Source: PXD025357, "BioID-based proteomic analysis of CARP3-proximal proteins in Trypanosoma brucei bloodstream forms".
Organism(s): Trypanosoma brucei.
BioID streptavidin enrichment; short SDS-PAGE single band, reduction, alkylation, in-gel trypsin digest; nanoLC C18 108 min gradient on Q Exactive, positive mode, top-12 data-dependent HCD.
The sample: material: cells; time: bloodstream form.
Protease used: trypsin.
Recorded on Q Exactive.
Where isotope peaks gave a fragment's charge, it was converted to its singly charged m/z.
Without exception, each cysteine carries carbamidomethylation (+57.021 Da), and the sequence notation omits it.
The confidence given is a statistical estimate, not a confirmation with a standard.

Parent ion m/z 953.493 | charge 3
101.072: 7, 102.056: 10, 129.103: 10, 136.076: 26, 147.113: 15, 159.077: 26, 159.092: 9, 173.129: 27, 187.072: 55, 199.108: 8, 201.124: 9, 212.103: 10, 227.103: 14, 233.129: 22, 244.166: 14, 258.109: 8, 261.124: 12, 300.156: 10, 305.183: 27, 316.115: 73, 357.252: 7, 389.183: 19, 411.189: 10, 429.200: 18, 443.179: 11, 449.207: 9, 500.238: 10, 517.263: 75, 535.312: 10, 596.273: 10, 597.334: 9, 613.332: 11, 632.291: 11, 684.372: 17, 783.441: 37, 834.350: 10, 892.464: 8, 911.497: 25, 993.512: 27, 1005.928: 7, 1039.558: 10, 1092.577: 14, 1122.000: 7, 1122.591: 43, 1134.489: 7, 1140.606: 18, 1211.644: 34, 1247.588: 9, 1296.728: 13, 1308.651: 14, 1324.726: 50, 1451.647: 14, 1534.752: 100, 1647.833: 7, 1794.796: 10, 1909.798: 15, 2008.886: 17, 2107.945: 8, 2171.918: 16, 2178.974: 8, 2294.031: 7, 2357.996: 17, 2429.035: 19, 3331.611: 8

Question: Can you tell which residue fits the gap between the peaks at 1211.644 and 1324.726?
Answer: Subtraction gives 113.082, which matches the residue mass of leucine or isoleucine (L/I) (113.084).

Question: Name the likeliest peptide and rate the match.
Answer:
* DRLVEAVQQTALPESEVTEEVSTTVK (0.99)

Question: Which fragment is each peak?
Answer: y14 = 1534.752, b12 = 1324.726, b10-H2O = 1122.591, b7 = 783.441, b11 = 1211.644, y9 = 993.512, b8 = 911.497, b10 = 1140.606, b6 = 684.372, y1 = 147.113, y10 = 1092.577, y12 = 1308.651, a12 = 1296.728, b5 = 613.332, PESE internal = 443.179, y1-H2O = 129.103, imm. E = 102.056, b9 = 1039.558, VEA internal = 300.156, y5 = 535.312, y8 = 892.464, y15 = 1647.833, imm. Q = 101.072

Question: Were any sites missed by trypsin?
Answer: 1 skipped, after R2.

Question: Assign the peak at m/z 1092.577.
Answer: m/z 1092.577, ion y10, the last 10 residues (VTEEVSTTVK), charge 1+.